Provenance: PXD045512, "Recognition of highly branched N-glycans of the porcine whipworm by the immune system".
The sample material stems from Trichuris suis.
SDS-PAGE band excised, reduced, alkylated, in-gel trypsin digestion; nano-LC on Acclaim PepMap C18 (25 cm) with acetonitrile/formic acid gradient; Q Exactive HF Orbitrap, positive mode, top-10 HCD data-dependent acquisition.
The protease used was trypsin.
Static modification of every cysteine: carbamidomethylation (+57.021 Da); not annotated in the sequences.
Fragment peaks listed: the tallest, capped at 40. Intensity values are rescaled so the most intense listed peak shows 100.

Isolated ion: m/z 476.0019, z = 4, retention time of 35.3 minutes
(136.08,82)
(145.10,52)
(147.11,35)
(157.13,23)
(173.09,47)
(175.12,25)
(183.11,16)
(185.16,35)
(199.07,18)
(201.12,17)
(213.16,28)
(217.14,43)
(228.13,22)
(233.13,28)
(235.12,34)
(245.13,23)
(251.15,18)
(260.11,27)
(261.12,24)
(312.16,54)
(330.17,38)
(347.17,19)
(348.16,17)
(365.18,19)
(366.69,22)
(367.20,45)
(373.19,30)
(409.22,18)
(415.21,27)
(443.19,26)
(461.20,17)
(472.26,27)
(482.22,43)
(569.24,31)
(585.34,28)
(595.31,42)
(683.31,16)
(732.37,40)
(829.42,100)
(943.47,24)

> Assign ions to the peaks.
147.11  y1 +K
482.22  y4 +GYD
595.31  y5 +I
732.37  y6 +H
366.69  y6 2+
829.42  y7 +P
415.21  y7 2+
943.47  y8 +N
330.17  b3 +ESL
461.20  b4 +M
199.07  b2-H2O
312.16  b3-H2O
443.19  b4-H2O
145.10  internal-TA-CO
173.09  internal-TA
183.11  internal-SL-H2O
185.16  internal-LV-CO
201.12  internal-SL
213.16  internal-LV
217.14  internal-LM-CO
228.13  internal-LN
235.12  internal-PH
245.13  internal-LM
251.15  internal-HI
136.08  Imm-Y

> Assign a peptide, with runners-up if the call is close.
  ESLMLVTALNPHIGYDK (99%)

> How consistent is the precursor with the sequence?
The expected m/z is 476.0014, making the error +1.1 ppm.